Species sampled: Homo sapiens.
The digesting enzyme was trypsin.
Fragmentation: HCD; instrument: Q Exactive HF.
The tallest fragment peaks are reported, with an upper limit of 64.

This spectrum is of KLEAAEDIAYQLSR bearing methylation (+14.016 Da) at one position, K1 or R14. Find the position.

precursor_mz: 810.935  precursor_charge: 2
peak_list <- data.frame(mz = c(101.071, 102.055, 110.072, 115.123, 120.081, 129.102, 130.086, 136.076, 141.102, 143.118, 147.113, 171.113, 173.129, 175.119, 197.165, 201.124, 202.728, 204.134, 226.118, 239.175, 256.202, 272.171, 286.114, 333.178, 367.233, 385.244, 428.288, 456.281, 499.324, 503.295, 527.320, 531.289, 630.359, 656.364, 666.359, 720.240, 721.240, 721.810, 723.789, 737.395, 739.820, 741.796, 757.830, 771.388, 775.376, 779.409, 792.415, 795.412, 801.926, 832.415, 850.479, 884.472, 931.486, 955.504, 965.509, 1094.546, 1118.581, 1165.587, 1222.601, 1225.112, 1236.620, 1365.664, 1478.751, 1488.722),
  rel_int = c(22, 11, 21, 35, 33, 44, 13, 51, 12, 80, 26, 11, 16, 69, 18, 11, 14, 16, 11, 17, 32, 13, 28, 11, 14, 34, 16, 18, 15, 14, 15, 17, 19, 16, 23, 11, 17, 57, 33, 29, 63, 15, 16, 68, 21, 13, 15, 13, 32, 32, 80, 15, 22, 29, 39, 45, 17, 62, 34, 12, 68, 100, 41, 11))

Compatible with y1 at 175.119, y7 at 850.479 and y12 at 1365.664: K1. Not compatible: R14. So it is K1: K(+14.02)LEAAEDIAYQLSR.

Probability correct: 90%
Identified fragments: immonium Q = 101.071, immonium E = 102.055, a1 = 115.123, immonium Y = 136.076, LS-CO internal = 173.129, y1 = 175.119, LS internal = 201.124, b2-NH3 = 239.175, b2 = 256.202, b3-H2O = 367.233, b3 = 385.244, a4 = 428.288, b4 = 456.281, a5 = 499.324, y4 = 503.295, b5 = 527.320, b6 = 656.364, y5 = 666.359, y6 = 737.395, b7 = 771.388, parent-H2O++ = 801.926, y7 = 850.479, b8 = 884.472, b9 = 955.504, y8 = 965.509, y9 = 1094.546, b10 = 1118.581, y10 = 1165.587, y11 = 1236.620, y12 = 1365.664, y13 = 1478.751